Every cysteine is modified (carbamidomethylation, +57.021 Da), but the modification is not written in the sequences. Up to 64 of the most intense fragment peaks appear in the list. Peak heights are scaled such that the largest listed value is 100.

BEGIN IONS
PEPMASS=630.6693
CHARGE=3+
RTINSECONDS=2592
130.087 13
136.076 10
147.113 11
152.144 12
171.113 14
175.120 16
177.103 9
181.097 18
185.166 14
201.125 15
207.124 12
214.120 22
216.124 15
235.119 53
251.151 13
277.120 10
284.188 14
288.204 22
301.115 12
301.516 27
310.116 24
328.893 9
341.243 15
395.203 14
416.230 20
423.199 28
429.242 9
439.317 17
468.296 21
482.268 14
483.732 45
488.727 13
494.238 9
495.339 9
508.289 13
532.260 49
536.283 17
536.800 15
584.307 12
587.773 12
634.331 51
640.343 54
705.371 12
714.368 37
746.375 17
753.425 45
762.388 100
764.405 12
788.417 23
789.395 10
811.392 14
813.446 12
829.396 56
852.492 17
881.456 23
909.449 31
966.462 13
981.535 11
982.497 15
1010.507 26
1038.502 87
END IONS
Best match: RLYSNAGFEVLGDHIAK
Probability: 0.99
Modifications: none; Chemical formula: C85H132N24O25; Calculated monoisotopic mass: 1888.9795 Da; Intensity explained: 44%; Backbone bonds with an ion: 9 of 16; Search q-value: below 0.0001; Protein: Beta-lactamase family protein (OGH68_10790, A0ABY6I4M3); Protein positions: 98-114; Order not fixed by the main ion series: R1-N5, G12-D13, H14-A16
Annotation: 130.09: y1-NH3, 136.08: imm. Y, 147.11: y1, 201.13: y2-NH3, 310.12: int. GDH, 416.23: b3-NH3, 423.20: int. LGDH, 468.30: y4, 482.27: y9-H2O++, 584.31: y11-H2O++, 634.33: b5, 640.34: y6, 705.37: b6, 753.43: y7, 762.39: b7, 852.49: y8, 909.45: b8, 981.54: y9, 1010.51: a9, 1038.50: b9

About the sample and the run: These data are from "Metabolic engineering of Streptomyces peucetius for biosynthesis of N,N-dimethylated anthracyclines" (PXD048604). The sample was taken from Streptomyces peucetius subsp. caesius. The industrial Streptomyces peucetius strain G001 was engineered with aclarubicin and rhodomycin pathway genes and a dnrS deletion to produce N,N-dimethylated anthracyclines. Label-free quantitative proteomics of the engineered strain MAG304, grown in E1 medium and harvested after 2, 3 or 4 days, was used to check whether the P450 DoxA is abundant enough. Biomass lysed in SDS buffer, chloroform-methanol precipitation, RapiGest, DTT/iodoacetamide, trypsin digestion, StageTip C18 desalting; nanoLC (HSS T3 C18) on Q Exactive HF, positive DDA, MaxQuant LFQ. Proteins were subjected to digestion with trypsin. The mass spectrometer used was Q Exactive HF, with HCD as the fragmentation method.